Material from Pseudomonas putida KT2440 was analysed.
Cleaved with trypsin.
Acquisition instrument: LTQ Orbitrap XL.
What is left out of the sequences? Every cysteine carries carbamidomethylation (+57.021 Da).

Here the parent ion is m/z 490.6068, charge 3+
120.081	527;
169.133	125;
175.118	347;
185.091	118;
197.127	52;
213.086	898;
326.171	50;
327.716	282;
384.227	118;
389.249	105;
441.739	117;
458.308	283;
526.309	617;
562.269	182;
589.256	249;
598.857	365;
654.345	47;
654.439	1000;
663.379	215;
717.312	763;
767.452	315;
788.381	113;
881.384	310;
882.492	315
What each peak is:
175.118 y1
458.308 y4
327.716 y6(2+)
589.256 b5
717.312 b6
Peptide candidates:
- RTDSEQVPVIGLR, 0.90
PTMs: none
Calculated monoisotopic mass: 1468.7998 Da
Bonds covered: 5 of 12
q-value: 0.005
Stretches of unproven order: R1-E5, P8-V9, I10-L12